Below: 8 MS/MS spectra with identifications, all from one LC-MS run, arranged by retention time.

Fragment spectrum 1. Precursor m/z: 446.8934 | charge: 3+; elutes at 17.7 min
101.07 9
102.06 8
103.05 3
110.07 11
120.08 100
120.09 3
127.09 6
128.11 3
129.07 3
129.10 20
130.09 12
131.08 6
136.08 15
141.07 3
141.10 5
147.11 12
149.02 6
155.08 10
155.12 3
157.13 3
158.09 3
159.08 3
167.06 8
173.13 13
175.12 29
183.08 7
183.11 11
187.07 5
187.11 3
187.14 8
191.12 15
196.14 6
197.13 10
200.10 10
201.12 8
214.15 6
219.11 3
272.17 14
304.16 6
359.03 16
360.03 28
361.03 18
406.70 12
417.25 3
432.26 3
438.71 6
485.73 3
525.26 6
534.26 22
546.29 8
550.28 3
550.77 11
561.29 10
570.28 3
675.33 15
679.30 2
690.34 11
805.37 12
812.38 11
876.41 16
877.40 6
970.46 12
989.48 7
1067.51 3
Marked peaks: {"175.12": "y1", "534.26": "y9^2", "675.33": "y5", "173.13": "a2", "406.70": "y6^2", "970.46": "y8", "812.38": "y6", "110.07": "imm(H)", "183.11": "b2-H2O", "546.29": "y4", "102.06": "imm(E)", "201.12": "b2", "525.26": "y9-H2O^2", "304.16": "y2", "1067.51": "y9", "485.73": "y8^2", "417.25": "y3", "158.09": "y1-NH3"}
Best match: LSAPGTHEELER
Estimated confidence: near certain
Other candidates: none
Formula: C56H91N17O21 | Calculated mass: 1337.6575 Da | Intensity explained: 28% | Source protein: glutamate-1-semialdehyde 2,1-aminomutase (PTTT1_LOCUS9835, A0A8J9S1V9)

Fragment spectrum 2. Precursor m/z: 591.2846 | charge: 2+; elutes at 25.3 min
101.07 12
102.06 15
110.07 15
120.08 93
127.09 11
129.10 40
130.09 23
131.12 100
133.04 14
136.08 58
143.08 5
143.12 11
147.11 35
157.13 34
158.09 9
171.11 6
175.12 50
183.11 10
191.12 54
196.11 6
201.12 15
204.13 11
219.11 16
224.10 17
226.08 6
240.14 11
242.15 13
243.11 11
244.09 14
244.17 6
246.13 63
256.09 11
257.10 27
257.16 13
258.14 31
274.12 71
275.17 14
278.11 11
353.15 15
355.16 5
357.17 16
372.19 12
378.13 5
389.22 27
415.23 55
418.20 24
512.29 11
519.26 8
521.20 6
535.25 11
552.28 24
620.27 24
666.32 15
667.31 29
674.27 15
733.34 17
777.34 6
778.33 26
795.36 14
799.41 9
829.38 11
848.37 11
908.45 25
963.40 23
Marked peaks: {"274.12": "b2", "246.13": "a2", "136.08": "imm(Y)", "129.10": "y1-H2O", "147.11": "y1", "258.14": "y2-NH3", "667.31": "y5", "389.22": "y3", "778.33": "y6-NH3", "908.45": "y7", "552.28": "y4", "130.09": "y1-NH3", "133.04": "imm(C(cam))", "795.36": "y6", "275.17": "y2", "257.16": "y2-H2O", "101.07": "imm(Q)", "372.19": "y3-NH3", "535.25": "y4-NH3", "521.20": "QDYN internal"}
Best match: LC[Carbamidomethyl]IQDYNQK
Estimated confidence: near certain
Other candidates: none
Formula: C50H80N14O17S | Calculated mass: 1180.5547 Da | Intensity explained: 39% | Source protein: Uncharacterized protein (PTTT1_LOCUS32942, A0A8J9T9E1)

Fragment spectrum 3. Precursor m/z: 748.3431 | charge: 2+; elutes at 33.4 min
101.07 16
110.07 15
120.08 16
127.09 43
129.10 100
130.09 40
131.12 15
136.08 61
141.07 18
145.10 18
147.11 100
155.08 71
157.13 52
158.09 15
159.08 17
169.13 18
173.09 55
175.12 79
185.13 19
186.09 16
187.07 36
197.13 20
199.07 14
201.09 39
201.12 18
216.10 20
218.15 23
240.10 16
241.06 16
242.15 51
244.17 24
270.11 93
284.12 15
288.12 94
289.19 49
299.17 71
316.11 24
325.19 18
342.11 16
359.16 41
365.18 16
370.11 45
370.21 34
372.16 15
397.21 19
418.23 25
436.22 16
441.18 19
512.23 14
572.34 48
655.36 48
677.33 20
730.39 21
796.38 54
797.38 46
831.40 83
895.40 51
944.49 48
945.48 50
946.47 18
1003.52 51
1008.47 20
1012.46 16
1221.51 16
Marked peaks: {"147.11": "y1", "129.10": "y1-H2O", "288.12": "b3", "270.11": "b3-H2O", "831.40": "y8-CH4SO", "155.08": "b2-H2O", "173.09": "b2", "895.40": "y8", "289.19": "y3", "944.49": "y9-CH4SO", "359.16": "b4", "130.09": "y1-NH3", "418.23": "y4", "316.11": "DAE internal", "218.15": "y2", "1008.47": "y9", "677.33": "y6", "145.10": "a2", "201.12": "y2-NH3"}
Best match: ATDAELM[Oxidation]AC[Carbamidomethyl]VEAAK
Estimated confidence: near certain
Other candidates: none
Formula: C60H102N16O24S2 | Calculated mass: 1494.6694 Da | Intensity explained: 43% | Source protein: Uncharacterized protein (PTTT1_LOCUS3640, A0A8J9X0G5)

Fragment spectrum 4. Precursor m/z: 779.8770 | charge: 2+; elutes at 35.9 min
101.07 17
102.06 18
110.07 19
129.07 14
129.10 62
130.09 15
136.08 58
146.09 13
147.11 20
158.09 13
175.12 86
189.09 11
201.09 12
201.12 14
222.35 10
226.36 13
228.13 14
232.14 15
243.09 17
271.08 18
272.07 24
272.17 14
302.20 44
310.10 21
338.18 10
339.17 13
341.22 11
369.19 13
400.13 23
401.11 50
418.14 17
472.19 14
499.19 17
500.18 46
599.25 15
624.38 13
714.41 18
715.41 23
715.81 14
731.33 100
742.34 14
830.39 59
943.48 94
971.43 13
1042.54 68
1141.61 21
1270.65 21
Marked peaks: {"731.33": "y7", "943.48": "y9", "175.12": "y1", "1042.54": "y10", "830.39": "y8", "401.11": "b3-NH3", "500.18": "b4-NH3", "272.07": "b2-NH3", "400.13": "b3-H2O", "1270.65": "y12", "1141.61": "y11", "102.06": "imm(E)", "271.08": "b2-H2O", "499.19": "b4-H2O", "418.14": "b3", "101.07": "a1", "599.25": "b5-NH3", "129.07": "GA internal", "369.19": "y3-NH3", "158.09": "y1-NH3"}
Best match: QC[Carbamidomethyl]EVVLVGC[Carbamidomethyl]GAPNR
Estimated confidence: near certain
Other candidates: none
Formula: C63H107N21O21S2 | Calculated mass: 1557.7392 Da | Intensity explained: 59% | Source protein: Gfo/Idh/MocA-like oxidoreductase N-terminal domain-containing protein (PHATRDRAFT_44510, B7FUC9)

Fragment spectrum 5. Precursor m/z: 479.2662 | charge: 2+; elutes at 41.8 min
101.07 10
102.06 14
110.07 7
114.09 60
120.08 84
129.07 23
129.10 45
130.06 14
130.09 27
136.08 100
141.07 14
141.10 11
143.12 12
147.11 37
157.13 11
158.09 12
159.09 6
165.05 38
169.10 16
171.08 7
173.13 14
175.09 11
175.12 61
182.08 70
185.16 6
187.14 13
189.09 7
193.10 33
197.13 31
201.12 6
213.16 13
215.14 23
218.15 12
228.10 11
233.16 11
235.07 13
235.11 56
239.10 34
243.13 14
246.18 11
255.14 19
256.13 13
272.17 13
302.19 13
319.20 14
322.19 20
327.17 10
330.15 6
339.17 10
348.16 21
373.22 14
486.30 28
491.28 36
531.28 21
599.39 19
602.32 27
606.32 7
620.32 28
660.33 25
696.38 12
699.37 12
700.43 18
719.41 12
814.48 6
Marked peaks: {"129.10": "y1-H2O", "147.11": "y1", "491.28": "y5", "197.13": "a2", "620.32": "y6", "602.32": "y6-H2O", "130.09": "y1-NH3", "102.06": "imm(E)", "246.18": "y2", "101.07": "imm(Q)"}
Best match: [Gln->pyro-Glu]-QILEGSTVK
Estimated confidence: very likely
Other candidates: none
Formula: C42H72N10O15 | Calculated mass: 956.5179 Da | Intensity explained: 19% | Source protein: ATP synthase subunit alpha, chloroplastic (atpA, A0T0F1)

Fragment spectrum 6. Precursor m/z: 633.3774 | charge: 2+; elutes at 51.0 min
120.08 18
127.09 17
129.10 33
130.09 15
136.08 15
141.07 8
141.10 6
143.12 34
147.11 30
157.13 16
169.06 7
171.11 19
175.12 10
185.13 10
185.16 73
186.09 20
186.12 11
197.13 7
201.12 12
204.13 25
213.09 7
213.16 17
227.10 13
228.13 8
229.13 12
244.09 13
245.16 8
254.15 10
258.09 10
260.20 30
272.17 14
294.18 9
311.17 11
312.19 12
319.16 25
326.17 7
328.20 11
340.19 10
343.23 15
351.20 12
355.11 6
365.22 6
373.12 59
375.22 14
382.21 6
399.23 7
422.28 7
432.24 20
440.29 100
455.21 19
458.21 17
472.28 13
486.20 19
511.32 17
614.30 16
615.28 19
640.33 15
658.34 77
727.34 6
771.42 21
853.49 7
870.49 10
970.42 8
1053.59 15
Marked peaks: {"440.29": "y4", "185.16": "a2", "129.10": "y1-H2O", "147.11": "y1", "213.16": "b2", "511.32": "y5", "1053.59": "y11", "343.23": "y3", "130.09": "y1-NH3", "244.09": "GDA internal", "294.18": "PPV internal", "422.28": "y4-H2O", "365.22": "VAPP internal"}
Best match: LVGDASLVAPPVK
Estimated confidence: very likely
Other candidates: none
Formula: C58H100N14O17 | Calculated mass: 1264.7391 Da | Intensity explained: 31% | Source protein: isoleucine--tRNA ligase (PTTT1_LOCUS362, A0A8J9WZV3)

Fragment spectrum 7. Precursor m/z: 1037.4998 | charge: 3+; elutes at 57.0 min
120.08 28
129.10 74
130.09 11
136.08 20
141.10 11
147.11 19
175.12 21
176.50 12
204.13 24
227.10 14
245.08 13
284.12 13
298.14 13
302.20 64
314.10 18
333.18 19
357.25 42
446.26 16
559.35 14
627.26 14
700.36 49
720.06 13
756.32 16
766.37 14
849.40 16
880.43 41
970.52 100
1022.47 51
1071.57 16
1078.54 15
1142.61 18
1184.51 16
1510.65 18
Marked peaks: {"970.52": "y10", "129.10": "y1-H2O", "357.25": "y3", "880.43": "b7", "120.08": "imm(F)", "136.08": "imm(Y)", "147.11": "y1", "1142.61": "y12", "1071.57": "y11", "1078.54": "b9", "766.37": "b6", "298.14": "PAE internal", "130.09": "y1-NH3"}
Best match: TKPEFYNVVSSNEAGDTEATPAESASAPLK
Estimated confidence: very likely
Other candidates: none
Formula: C134H208N34O51 | Calculated mass: 3109.4728 Da | Intensity explained: 49% | Source protein: Uncharacterized protein (PHATRDRAFT_50175, B7GD72)

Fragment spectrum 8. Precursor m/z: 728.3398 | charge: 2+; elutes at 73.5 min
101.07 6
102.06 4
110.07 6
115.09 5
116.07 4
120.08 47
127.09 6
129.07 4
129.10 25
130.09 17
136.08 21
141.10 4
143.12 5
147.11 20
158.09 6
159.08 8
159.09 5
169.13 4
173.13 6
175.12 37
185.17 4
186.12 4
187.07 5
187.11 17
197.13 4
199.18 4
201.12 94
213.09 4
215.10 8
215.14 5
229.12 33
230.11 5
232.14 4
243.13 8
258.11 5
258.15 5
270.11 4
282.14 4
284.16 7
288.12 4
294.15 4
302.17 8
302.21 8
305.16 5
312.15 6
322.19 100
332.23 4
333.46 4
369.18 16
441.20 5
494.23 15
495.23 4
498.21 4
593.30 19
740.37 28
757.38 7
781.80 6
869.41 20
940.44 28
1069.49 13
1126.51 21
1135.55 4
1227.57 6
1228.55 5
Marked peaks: {"322.19": "y2", "201.12": "a2", "120.08": "imm(F)", "175.12": "y1", "229.12": "b2", "740.37": "y6", "940.44": "y8", "1126.51": "y10", "869.41": "y7", "593.30": "y5", "369.18": "b4-H2O", "494.23": "y4", "1069.49": "y9", "159.08": "TG internal", "302.17": "a3", "1227.57": "y11", "158.09": "y1-NH3", "312.15": "b3-H2O", "215.14": "LT internal", "187.07": "GE internal", "305.16": "y2-NH3", "258.11": "GEA internal", "270.11": "TGE-H2O internal", "197.13": "LT-H2O internal", "288.12": "TGE internal", "102.06": "imm(E)", "498.21": "b5-H2O"}
Best match: DLTGEAEFVGDFR
Estimated confidence: near certain
Other candidates: none
Formula: C64H94N16O23 | Calculated mass: 1454.6678 Da | Intensity explained: 68%

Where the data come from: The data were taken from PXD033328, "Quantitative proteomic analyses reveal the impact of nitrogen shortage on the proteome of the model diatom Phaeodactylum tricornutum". Species of origin: Phaeodactylum tricornutum. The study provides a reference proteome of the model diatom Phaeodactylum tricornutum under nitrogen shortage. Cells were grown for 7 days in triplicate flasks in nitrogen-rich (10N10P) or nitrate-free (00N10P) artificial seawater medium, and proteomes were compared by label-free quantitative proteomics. Recorded for this sample: strain: Pt1 CCMP2561; material: cells; time: 7 days. Digested with trypsin. Mass spectrometer: Q Exactive HF. Fragmentation method: HCD.